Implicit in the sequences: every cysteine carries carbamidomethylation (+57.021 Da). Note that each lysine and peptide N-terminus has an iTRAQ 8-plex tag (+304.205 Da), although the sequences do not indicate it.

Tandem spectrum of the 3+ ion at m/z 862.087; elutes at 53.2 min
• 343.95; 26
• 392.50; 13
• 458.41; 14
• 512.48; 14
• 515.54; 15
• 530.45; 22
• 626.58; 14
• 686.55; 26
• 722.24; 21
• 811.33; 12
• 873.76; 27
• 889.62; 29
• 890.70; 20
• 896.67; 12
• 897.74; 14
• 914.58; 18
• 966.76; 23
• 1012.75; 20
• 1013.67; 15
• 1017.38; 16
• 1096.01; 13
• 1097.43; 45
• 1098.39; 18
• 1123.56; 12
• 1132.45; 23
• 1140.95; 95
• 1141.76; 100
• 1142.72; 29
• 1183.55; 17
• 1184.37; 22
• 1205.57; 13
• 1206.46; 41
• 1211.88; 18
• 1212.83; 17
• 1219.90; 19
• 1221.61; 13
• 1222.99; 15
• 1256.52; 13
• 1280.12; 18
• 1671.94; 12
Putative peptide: SCTGESSENGLEDIDRILER
Est. probability: 99%
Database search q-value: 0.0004
Residues whose order the peaks leave open: G4-E5, S6-E8, G10-E12, I14-D15
Ion assignments: y5²⁺ (343.95), b1 (392.50), y4-H2O (512.48), y8²⁺ (515.54), y4 (530.45), y5 (686.55), y12²⁺ (722.24), y15²⁺ (873.76), y7-H2O (896.67), y7-NH3 (897.74), y7 (914.58), y17²⁺ (966.76), y8-NH3 (1012.75), y18²⁺ (1017.38), y19²⁺ (1097.43), b18²⁺ (1140.95), b19²⁺ (1205.57), b9 (1256.52)

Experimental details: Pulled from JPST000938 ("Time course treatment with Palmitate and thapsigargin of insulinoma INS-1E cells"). Sample from Rattus rattus. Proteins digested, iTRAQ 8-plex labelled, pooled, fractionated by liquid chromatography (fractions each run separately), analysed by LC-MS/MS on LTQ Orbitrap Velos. Conditions of this sample: material: INS-1E insulinoma cells; strain: INS-1E. Enzymatic digestion was performed using trypsin. Mass spectrometer LTQ Orbitrap Velos, fragmentation CID. Fragment tolerance: 0.5 m/z.